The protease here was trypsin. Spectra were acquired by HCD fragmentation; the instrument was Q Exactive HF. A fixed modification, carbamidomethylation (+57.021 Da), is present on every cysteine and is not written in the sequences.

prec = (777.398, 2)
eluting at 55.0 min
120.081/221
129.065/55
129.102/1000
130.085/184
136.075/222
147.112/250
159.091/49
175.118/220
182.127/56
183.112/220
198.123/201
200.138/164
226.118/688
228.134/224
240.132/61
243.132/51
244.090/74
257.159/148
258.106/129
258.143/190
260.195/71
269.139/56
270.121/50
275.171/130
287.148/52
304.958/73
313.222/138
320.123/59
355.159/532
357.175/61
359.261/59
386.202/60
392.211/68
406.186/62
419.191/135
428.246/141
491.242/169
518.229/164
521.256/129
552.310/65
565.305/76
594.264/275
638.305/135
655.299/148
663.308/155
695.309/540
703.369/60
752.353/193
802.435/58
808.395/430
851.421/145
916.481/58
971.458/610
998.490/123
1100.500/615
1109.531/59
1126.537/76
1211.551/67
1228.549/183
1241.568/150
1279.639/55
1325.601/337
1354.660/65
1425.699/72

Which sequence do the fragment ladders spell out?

Neutral precursor mass: 1552.781 Da, from m/z 777.398 at charge 2+.

We read the y series from the C-terminus, starting from water plus a proton (19.018):
y1 147.112: +128.094 = K
y2 275.171: +128.059 = Q
y4 491.242: +216.071 = possibly D + T, or E + S
y5 638.305: +147.063 = F
y6 752.353: +114.048 = N
y7 851.421: +99.068 = V
y8 998.490: +147.069 = F
y9 1126.537: +128.047 = Q
y10 1241.568: +115.031 = D
y11 1354.660: +113.092 = L/I
y12 1425.699: +71.039 = A
How far from the last y ion to MH+? 128.09 = K

b fragments, read from the N-terminus, starting with one proton (1.007):
b2 200.138: +199.131 = possibly A + K
b3 313.222: +113.084 = L/I
b4 428.246: +115.024 = D
b6 703.369: +275.123 = possibly F + Q, or K + M(+15.99)
b7 802.435: +99.066 = V
b8 916.481: +114.046 = N
b ion 1279.639: +363.158 = residues left unassigned
Last b ion to MH+ minus water: 256.14 = possibly K + Q

These singly charged ions give only part of the sequence: KALDQFVNF<gap 216.071>QK. Any L could be I.

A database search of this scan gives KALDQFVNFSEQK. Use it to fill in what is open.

SE accounts for the 216.071 gap (calc. 216.075).
The whole peptide comes to 1552.789 Da, against 1552.781 measured.

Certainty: 99%
Fragment assignments:
120.081,Imm-F
129.102,y1-H2O
130.085,y1-NH3
147.112,y1
182.127,b2-H2O
183.112,b2-NH3
200.138,b2
257.159,y2-H2O
258.143,y2-NH3
275.171,y2
313.222,b3
357.175,internal LDQ
386.202,y3-H2O
428.246,b4
491.242,y4
638.305,y5
703.369,b6
752.353,y6
802.435,b7
851.421,y7
916.481,b8
998.490,y8
1109.531,y9-NH3
1126.537,y9
1241.568,y10
1279.639,b11
1354.660,y11
1425.699,y12
Likely interfering peptide: LNPQEYLTSTACR (2+), giving y1 175.118, b2 228.134, y3 406.186, y5 594.264, y6 695.309, y7 808.395, y8 971.458, y9 1100.500, y10 1228.549, y11 1325.601